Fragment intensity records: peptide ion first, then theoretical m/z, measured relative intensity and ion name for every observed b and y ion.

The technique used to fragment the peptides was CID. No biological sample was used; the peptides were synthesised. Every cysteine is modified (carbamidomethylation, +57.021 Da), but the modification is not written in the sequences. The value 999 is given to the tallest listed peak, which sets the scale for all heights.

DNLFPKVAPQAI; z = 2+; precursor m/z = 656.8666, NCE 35
203.139	30	y2
230.077	140	b2
343.161	360	b3
412.255	30	y8++
428.250	490	y4
443.245	30	b8++
485.790	40	y9++
490.230	400	b4
499.287	80	y5
542.332	80	y10++
555.801	170	b10++
587.282	20	b5
591.319	689	b11++
598.356	30	y6
599.353	70	y11++
715.377	10	b6
726.451	20	y7
814.446	70	b7
823.504	999	y8
885.483	480	b8
970.572	270	y9
982.536	10	b9
1083.656	30	y10
1110.594	110	b10
1181.631	20	b11

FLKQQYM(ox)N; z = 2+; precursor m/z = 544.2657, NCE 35
261.160	260	b2
280.096	200	y2
389.255	80	b3
404.721	20	b6++
414.189	40	y6++
443.159	400	y3
470.731	80	y7++
478.239	519	b7++
517.313	180	b4
571.218	50	y4
645.372	270	b5
699.277	250	y5
808.435	280	b6
827.372	999	y6
940.456	40	y7
955.471	150	b7

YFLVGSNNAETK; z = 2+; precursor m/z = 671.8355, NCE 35
311.139	460	b2
377.203	10	y3
410.693	40	y8++
424.223	529	b3
448.240	30	y4
460.228	200	y9++
516.770	110	y10++
523.292	310	b4
562.283	120	y5
580.313	100	b5
590.304	50	y11++
763.358	200	y7
781.388	50	b7
820.380	999	y8
895.431	20	b8
919.448	549	y9
966.468	20	b9
1032.532	420	y10
1179.600	20	y11
1196.558	30	b11

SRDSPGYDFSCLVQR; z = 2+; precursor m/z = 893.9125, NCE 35
303.178	20	y2
359.167	210	b3
402.246	20	y3
446.199	60	b4
513.220	10	b9++
515.330	40	y4
600.274	20	b6
671.316	80	y11++
675.361	50	y5
693.293	30	b12++
714.832	20	y12++
742.827	20	b13++
762.393	110	y6
763.337	110	b7
806.857	50	b14++
850.396	50	y14++
878.364	969	b8
909.461	999	y7
1024.488	130	y8
1025.432	120	b9
1112.464	30	b10
1187.551	40	y9
1244.573	90	y10
1272.495	40	b11
1341.626	230	y11
1385.579	50	b12
1428.658	320	y12
1484.647	80	b13
1543.685	80	y13
1612.706	100	b14